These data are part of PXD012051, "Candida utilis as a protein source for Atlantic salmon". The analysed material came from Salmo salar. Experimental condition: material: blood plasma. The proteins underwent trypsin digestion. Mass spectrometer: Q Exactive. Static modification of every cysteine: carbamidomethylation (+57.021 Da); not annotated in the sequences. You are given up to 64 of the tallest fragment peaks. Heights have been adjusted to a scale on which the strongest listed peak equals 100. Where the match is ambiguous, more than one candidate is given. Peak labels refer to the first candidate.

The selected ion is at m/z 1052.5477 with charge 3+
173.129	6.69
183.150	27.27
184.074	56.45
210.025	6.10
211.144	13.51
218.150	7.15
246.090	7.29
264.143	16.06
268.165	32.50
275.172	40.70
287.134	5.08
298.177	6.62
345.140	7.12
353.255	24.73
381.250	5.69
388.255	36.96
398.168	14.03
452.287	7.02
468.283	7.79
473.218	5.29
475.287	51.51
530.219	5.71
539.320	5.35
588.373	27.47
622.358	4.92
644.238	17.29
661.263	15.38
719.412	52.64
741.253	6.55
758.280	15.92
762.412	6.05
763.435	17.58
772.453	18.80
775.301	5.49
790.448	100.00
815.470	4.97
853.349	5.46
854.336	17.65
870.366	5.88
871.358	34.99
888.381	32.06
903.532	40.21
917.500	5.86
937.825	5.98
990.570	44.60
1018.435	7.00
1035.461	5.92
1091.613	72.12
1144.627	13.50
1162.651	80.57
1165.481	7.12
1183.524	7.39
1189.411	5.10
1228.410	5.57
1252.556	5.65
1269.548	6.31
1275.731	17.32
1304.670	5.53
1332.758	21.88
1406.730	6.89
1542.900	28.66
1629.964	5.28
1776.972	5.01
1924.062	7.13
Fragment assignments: a2 173.129, int PL-28 183.150, int PL 211.144, y2 218.150, int PLG 268.165, y3 275.172, int ANT 287.134, int SPL 298.177, int NTE 345.140, int PLGI 381.250, y4 388.255, int PLGIA 452.287, y5 475.287, y6 588.373, y7 719.412, y16-17^2+ 763.435, y8 790.448, y17^2+ 815.470, y9 903.532, y10 990.570, y11 1091.613, y12 1162.651, y13 1275.731, y14 1332.758, y16 1542.900, y19 1924.062
Interpretation: LSKANTENM[Oxidation]NIFFSPLGIATSLAMLSLGAK
Est. probability: 99%
Explained intensity: 64%
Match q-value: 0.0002
Specificity: one end was not made by the enzyme